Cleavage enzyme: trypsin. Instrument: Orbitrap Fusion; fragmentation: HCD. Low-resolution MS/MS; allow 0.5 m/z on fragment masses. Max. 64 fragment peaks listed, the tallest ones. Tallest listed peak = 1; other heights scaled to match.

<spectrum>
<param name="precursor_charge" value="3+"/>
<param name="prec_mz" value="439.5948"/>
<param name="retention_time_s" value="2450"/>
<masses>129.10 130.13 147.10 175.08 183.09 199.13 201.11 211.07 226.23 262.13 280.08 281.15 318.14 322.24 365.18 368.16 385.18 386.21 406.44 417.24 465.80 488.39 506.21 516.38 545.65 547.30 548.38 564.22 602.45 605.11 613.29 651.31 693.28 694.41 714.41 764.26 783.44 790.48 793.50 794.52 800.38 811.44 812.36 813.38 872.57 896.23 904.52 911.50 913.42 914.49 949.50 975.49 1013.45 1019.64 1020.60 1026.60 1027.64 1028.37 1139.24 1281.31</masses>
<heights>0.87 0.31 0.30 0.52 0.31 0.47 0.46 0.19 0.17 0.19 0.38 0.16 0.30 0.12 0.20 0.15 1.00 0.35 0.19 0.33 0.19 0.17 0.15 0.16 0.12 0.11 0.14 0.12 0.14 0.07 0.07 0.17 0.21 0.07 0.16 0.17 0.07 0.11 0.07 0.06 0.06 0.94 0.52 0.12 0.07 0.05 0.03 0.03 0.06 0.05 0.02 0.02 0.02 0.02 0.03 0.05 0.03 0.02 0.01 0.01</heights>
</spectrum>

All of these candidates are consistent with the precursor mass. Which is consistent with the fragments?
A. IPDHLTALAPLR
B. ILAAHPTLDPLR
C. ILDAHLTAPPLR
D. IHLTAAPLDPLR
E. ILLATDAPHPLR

Choice B (ILAAHPTLDPLR). Counting the matched b and y ions gives 4 for A, 10 for B, 8 for C, 5 for D and 5 for E.

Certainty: 99%
Fragment ions: [(175.08, "y1"), (199.13, "a2"), (280.08, "b3-H2O"), (368.16, "y3-NH3"), (385.18, "y3"), (386.21, "y3 isotope"), (406.44, "y7++"), (465.80, "y8-H2O++"), (488.39, "b5-H2O"), (506.21, "b5"), (545.65, "y10++"), (602.45, "y11++"), (613.29, "y5"), (714.41, "y6"), (793.50, "y7-H2O"), (811.44, "y7"), (812.36, "y7 isotope"), (1019.64, "y9")]